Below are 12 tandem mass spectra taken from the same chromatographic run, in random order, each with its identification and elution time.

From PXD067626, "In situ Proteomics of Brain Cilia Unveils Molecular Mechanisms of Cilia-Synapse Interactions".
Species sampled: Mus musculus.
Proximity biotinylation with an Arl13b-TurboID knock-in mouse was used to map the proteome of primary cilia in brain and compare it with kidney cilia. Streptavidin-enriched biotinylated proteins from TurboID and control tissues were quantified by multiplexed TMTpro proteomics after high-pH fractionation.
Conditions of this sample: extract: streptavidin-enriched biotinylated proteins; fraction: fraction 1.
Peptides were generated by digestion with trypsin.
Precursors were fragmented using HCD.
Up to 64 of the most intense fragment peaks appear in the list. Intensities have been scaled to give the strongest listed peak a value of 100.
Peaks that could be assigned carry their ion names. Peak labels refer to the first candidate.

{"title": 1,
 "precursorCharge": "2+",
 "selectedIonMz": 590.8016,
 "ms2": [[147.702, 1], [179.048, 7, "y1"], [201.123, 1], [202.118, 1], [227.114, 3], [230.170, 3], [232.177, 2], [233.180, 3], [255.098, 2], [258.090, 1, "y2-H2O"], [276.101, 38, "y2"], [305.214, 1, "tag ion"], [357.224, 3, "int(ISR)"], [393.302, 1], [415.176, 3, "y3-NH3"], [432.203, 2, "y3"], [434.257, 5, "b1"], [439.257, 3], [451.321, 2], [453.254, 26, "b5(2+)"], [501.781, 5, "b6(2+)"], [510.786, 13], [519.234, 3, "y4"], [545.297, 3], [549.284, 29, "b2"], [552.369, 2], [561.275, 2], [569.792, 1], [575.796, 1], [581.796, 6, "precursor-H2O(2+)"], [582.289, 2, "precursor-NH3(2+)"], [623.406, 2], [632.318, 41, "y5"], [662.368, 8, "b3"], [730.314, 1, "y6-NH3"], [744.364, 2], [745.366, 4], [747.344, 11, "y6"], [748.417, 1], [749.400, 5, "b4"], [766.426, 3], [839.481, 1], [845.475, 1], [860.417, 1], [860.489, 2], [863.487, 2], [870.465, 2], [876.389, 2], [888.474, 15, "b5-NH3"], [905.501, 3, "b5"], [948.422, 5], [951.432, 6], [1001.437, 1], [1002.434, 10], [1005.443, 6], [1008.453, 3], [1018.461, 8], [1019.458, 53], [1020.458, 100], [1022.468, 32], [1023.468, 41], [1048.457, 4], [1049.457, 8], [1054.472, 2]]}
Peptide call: (+304.21)-EDISRPC(+57.02)
Posterior probability: 99%
Elution time: 16.7 minutes

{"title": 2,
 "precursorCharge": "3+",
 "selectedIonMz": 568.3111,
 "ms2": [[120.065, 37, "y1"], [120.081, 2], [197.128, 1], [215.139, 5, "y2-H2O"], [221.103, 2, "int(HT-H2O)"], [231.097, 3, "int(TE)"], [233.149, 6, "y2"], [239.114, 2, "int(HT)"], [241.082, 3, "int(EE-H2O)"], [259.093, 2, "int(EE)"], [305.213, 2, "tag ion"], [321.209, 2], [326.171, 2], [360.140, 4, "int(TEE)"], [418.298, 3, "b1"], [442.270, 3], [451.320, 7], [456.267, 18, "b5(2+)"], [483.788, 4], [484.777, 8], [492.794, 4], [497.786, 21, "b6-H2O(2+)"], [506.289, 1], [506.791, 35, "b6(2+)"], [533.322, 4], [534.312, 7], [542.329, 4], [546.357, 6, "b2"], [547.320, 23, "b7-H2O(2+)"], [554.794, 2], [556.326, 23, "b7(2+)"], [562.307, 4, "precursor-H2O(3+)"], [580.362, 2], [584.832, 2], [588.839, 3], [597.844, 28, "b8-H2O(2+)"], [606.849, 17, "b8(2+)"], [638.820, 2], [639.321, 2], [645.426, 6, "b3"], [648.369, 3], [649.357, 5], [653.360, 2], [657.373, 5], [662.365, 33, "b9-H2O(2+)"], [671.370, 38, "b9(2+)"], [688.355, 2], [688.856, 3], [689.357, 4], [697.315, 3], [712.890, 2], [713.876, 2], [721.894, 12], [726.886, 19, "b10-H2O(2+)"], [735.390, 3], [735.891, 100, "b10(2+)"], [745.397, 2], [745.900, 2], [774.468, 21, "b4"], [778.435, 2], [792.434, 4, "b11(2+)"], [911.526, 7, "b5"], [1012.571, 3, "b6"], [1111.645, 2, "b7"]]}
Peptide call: (+304.21)-LQVEHTVTEEIT
Posterior probability: 99%
Elution time: 65.1 minutes

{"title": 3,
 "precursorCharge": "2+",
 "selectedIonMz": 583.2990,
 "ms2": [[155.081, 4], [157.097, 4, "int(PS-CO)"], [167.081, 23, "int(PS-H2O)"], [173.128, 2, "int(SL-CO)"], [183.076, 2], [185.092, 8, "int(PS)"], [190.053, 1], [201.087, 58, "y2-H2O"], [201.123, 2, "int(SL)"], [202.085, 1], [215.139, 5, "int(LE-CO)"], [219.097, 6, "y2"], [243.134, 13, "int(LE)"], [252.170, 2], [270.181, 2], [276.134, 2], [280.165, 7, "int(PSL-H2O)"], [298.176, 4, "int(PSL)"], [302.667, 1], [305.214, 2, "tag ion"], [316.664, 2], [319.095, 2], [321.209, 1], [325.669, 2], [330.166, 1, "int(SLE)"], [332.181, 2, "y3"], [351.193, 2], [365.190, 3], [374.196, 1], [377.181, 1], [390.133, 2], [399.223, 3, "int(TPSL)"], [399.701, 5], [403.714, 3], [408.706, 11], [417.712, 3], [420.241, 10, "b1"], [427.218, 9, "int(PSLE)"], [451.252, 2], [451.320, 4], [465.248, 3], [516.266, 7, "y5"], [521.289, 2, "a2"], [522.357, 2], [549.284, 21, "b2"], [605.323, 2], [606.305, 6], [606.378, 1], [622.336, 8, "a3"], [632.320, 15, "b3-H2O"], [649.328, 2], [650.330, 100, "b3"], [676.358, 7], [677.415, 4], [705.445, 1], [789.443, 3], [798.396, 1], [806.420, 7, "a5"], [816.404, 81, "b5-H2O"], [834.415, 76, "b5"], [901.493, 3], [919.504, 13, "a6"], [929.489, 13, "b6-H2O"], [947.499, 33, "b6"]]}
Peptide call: (+304.21)-DETPSLEA
Posterior probability: 95%
Elution time: 37.4 minutes

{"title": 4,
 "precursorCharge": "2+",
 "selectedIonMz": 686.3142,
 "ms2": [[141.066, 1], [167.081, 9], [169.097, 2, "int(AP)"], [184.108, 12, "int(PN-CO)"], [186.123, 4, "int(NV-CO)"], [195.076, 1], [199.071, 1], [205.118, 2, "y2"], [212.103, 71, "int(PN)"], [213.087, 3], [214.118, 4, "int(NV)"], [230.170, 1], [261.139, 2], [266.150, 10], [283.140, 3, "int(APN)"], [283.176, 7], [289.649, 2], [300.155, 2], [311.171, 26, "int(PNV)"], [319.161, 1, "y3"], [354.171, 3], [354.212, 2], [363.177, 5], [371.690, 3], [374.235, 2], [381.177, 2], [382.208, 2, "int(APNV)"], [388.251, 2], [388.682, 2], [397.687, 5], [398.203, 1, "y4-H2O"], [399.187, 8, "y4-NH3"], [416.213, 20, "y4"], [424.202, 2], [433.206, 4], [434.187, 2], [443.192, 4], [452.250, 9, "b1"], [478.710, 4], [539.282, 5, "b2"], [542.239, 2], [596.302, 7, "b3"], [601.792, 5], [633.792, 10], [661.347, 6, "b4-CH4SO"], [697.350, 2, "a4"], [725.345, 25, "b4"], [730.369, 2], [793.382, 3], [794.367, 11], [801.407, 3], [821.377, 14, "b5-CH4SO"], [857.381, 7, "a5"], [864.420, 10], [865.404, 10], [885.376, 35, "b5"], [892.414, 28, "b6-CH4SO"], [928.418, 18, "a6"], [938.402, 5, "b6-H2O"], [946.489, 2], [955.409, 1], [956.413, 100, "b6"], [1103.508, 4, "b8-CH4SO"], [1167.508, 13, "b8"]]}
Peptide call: (+304.21)-M(+15.99)SGEC(+57.02)APNVS
Posterior probability: 99%
Elution time: 17.6 minutes

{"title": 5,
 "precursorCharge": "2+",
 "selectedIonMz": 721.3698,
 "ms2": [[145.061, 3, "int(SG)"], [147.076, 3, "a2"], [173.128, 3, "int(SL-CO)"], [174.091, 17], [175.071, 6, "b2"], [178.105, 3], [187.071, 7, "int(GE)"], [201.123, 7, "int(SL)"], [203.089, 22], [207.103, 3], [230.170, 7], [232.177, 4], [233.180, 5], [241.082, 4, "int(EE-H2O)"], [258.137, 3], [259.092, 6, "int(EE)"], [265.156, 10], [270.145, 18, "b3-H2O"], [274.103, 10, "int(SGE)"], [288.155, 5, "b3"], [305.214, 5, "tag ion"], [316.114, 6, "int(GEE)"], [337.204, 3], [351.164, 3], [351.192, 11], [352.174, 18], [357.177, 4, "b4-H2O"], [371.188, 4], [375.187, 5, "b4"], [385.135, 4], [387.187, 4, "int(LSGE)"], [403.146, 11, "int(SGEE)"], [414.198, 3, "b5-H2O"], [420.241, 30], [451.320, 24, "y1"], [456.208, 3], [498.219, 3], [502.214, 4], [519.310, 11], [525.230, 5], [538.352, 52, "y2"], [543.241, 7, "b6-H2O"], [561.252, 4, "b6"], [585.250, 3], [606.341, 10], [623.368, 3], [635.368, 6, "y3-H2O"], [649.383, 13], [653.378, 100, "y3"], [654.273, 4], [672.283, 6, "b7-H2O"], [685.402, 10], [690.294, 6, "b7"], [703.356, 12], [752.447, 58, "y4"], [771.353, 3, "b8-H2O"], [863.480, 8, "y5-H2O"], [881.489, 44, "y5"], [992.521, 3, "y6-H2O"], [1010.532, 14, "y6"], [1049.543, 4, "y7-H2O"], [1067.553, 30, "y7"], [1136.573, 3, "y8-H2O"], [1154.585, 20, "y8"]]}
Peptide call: SSLSGEEVDSK(+304.21)
Posterior probability: 99%
Elution time: 20.2 minutes

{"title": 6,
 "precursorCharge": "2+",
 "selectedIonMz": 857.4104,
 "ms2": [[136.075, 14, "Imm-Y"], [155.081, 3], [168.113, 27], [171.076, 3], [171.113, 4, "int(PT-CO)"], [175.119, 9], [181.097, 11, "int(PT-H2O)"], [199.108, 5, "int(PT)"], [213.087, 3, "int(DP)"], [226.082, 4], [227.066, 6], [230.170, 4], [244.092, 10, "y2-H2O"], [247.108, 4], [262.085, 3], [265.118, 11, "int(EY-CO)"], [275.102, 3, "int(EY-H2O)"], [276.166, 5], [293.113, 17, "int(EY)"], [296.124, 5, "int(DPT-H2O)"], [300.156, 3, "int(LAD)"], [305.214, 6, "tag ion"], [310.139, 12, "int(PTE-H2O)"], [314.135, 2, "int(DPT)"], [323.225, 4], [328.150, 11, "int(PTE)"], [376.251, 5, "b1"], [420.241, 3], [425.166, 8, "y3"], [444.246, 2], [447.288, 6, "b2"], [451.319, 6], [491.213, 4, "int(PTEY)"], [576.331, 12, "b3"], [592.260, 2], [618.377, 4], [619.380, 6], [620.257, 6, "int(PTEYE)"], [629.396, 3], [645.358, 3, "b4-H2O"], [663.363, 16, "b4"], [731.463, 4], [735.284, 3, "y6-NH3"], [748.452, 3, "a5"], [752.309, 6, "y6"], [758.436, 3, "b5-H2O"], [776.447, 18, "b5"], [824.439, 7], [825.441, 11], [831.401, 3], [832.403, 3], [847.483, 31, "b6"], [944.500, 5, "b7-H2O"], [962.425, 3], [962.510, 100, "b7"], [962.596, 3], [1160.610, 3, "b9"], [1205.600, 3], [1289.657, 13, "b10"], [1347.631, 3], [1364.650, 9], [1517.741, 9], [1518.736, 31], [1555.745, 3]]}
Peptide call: (+304.21)-AAESLADPTEYEN
Posterior probability: 99%
Elution time: 49.7 minutes

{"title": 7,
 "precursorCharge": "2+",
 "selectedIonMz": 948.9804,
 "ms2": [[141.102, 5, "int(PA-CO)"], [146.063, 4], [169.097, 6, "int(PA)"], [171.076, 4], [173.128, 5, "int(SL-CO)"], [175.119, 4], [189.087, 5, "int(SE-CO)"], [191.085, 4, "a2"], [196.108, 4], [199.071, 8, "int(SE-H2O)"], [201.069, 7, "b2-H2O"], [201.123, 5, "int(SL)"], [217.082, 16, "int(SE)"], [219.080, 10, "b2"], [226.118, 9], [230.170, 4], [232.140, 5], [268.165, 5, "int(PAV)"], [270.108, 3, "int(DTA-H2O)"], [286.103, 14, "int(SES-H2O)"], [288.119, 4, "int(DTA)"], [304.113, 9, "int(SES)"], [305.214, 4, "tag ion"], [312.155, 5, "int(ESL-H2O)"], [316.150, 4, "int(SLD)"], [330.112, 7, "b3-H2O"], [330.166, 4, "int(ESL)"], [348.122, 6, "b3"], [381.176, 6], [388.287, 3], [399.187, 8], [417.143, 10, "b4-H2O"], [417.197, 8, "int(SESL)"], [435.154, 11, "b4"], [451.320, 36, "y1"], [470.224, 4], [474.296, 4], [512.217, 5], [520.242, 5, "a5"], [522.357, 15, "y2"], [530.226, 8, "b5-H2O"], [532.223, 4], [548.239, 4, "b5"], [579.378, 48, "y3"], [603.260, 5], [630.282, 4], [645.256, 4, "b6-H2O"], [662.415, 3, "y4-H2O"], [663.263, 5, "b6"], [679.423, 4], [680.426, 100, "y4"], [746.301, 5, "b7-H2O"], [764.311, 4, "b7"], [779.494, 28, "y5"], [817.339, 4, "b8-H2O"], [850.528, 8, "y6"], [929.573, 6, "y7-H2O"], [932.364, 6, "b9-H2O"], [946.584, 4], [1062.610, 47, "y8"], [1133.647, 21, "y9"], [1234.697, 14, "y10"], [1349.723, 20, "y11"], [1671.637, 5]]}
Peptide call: MSESLDTADPAVTGAK(+304.21)
Posterior probability: 99%
Elution time: 44.6 minutes

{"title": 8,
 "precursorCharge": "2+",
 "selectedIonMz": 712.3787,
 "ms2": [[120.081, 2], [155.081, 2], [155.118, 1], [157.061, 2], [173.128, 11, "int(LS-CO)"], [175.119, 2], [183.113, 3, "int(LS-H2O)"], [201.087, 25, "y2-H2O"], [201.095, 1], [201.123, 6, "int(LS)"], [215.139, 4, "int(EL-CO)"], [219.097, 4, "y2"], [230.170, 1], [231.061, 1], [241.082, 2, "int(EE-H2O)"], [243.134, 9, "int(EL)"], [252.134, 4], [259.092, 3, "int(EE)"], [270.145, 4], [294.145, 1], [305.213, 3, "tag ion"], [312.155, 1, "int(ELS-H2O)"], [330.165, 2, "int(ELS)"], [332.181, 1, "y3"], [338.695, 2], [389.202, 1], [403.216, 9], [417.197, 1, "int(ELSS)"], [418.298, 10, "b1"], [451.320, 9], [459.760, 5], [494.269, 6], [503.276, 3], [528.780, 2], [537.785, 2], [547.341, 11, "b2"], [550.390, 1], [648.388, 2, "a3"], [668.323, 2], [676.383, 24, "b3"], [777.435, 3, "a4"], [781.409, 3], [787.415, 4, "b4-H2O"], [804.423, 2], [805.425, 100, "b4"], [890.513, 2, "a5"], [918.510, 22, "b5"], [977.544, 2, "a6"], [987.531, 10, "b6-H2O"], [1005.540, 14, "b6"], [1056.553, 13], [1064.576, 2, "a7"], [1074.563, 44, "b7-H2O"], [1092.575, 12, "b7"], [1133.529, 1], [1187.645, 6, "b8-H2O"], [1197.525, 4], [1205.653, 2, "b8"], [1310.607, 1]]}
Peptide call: (+304.21)-LEEELSSLEA
Posterior probability: 99%
Elution time: 75.6 minutes

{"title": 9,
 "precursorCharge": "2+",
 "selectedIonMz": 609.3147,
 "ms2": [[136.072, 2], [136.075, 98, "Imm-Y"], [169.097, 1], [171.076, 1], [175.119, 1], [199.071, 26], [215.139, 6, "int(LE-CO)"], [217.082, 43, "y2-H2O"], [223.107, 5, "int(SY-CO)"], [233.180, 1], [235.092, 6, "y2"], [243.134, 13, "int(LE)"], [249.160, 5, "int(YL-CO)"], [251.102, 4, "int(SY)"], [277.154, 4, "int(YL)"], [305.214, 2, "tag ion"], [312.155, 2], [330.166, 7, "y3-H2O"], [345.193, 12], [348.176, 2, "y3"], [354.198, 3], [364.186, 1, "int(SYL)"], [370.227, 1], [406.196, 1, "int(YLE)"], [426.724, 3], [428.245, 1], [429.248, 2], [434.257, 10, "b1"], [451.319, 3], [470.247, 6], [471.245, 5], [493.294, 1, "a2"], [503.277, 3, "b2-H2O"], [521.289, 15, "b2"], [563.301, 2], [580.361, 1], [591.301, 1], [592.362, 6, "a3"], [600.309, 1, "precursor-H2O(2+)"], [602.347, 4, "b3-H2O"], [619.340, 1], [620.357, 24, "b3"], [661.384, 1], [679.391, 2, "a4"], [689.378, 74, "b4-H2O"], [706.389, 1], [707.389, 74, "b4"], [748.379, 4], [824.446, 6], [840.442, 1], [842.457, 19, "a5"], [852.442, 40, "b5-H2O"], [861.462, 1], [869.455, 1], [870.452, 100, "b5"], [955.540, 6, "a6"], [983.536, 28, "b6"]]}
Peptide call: (+304.21)-ESVSYLES
Posterior probability: 99%
Elution time: 44.0 minutes

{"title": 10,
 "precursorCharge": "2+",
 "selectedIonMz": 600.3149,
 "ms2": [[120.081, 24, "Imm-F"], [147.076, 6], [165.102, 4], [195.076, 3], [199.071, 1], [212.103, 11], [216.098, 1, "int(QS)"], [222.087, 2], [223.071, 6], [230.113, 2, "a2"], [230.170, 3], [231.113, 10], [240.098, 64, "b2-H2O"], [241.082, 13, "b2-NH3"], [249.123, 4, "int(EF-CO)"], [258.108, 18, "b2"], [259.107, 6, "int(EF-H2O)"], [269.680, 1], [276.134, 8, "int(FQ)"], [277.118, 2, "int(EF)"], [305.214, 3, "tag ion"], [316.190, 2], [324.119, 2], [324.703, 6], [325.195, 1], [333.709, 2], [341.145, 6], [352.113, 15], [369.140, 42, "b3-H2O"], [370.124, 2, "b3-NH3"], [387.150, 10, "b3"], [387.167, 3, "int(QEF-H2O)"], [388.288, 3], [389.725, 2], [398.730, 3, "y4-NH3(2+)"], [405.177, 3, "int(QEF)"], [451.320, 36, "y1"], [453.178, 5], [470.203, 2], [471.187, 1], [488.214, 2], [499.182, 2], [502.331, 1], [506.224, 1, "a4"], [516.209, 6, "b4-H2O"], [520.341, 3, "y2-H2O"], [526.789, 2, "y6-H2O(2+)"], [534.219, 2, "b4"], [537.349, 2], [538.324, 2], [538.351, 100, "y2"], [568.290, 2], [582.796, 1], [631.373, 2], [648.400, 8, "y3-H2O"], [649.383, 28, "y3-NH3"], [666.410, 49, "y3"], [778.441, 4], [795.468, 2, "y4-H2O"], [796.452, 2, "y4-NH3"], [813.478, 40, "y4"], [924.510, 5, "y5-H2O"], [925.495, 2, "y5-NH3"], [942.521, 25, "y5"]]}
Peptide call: EQEFQSK(+304.21)
Posterior probability: 99%
Elution time: 14.4 minutes

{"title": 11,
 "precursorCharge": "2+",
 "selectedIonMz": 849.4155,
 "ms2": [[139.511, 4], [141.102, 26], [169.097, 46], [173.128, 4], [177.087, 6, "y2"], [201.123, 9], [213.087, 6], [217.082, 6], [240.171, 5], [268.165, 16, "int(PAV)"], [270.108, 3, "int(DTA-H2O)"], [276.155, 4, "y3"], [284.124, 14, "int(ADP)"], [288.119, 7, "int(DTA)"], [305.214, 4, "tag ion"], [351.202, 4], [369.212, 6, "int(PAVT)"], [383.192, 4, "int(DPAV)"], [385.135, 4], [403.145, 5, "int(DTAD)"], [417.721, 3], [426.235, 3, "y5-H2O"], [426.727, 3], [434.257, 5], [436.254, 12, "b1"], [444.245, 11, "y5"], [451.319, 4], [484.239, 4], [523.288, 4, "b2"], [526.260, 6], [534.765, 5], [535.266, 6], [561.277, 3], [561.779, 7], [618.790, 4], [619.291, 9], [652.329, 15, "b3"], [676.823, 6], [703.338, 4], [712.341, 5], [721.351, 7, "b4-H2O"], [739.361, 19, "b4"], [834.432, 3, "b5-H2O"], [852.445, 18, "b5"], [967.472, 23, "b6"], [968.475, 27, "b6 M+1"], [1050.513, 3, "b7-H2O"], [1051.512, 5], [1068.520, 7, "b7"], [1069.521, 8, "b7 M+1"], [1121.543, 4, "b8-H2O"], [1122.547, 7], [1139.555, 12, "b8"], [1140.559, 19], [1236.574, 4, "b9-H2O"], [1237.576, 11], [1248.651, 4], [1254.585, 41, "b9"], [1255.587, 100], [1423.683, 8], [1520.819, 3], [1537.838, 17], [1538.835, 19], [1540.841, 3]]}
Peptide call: (+304.21)-MSESLDTADPAVTG
Posterior probability: 99%
Elution time: 54.8 minutes

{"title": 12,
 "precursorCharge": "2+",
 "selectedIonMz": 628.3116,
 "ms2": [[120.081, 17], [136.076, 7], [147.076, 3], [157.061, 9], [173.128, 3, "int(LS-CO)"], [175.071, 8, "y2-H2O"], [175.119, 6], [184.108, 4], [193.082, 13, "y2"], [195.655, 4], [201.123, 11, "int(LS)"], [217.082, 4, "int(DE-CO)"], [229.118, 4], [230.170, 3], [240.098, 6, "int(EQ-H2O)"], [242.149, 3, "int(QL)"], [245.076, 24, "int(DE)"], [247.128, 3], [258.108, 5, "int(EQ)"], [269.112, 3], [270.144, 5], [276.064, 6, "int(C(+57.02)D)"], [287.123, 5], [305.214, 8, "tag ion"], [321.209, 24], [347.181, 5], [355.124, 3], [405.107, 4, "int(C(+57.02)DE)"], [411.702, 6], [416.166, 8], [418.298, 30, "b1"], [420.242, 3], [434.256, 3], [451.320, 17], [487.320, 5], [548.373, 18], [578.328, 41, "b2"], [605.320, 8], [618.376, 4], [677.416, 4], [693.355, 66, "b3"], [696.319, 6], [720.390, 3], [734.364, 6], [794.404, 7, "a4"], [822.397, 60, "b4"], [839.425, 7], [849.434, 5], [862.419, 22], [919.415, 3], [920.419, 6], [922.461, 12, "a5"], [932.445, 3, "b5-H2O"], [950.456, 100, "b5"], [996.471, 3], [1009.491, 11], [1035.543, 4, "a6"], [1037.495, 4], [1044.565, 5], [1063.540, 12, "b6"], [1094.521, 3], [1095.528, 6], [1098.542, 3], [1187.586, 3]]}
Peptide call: (+304.21)-LC(+57.02)DEQLSS
Posterior probability: 99%
Elution time: 39.2 minutes